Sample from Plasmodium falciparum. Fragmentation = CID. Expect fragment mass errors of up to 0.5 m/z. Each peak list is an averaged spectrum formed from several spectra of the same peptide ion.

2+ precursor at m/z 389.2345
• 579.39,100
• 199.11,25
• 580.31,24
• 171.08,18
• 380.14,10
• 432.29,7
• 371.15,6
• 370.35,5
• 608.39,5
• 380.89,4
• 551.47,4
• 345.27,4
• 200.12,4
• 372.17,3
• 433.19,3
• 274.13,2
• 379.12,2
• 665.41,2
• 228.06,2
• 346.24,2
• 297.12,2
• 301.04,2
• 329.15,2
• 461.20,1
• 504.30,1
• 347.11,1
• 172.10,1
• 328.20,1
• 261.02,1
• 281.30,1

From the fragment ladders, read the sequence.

In neutral form, the 2+ precursor at m/z 389.2345 has a mass of 776.454 Da.

The y ladder begins at 19.018 (water plus a proton) and is read from the C-terminus:
y2 274.13: +255.11 = maybe R + V; order not shown
y3 345.27: +71.14 = A
y4 432.29: +87.02 = S
y5 579.39: +147.10 = F
The whole peptide (MH+) lies 198.07 above the last y ion, matching maybe P + T, or V + V; order not shown

b ladder, starting at 1.007 for a proton, read from the N-terminus:
b2 199.11: +198.10 = maybe P + T, or V + V; order not shown
b 504.30: +305.19 = a gap, not read here
Interval from the last b ion to the full peptide (MH+ less H2O): 255.15 = maybe R + V; order not shown

That gives [gap 198.10]FSA[gap 255.11]; these steps do not settle the rest.

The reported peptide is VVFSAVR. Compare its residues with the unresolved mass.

198.10: VV, 198.137 by calculation
255.11: VR, 255.170 by calculation
Calculated mass 776.454 Da; observed 776.454 Da.

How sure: 95%
Labelled peaks:
171.08	a2
199.11	b2
274.13	y2
345.27	y3
380.14	precursor-H2O 2+
432.29	y4
504.30	b5
579.39	y5
580.31	y5 M+1